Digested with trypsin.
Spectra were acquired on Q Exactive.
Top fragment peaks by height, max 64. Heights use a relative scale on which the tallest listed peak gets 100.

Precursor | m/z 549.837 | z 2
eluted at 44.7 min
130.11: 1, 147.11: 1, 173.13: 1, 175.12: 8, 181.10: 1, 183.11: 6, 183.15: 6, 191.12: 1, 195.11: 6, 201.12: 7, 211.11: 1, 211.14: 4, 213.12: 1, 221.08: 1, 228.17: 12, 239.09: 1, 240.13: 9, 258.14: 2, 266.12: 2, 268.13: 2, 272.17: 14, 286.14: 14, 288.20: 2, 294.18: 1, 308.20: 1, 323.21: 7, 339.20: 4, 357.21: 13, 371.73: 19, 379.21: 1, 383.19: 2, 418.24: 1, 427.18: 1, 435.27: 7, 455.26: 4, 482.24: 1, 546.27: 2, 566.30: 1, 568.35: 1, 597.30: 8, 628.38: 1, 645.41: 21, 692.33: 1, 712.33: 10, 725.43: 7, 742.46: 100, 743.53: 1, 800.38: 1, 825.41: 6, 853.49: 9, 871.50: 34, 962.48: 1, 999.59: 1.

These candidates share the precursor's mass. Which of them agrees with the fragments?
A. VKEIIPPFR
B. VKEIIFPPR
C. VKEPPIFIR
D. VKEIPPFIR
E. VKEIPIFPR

(C)
Matching the b and y ions to the spectrum gives 7 for A, 8 for B, 11 for C, 9 for D and 8 for E.

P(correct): 0.99
Explained peaks: y1 (175.12); PP internal (195.11); b2-NH3 (211.14); b2 (228.17); KE-H2O internal (240.13); KE internal (258.14); y2 (288.20); PPI internal (308.20); y5^2+ (323.21); b3-H2O (339.20); b3 (357.21); y6^2+ (371.73); y3-NH3 (418.24); y3 (435.27); PPIF internal (455.26); PPIFI internal (568.35); y5-NH3 (628.38); y5 (645.41); y6-NH3 (725.43); y6 (742.46); y7-H2O (853.49); y7 (871.50); y8 (999.59)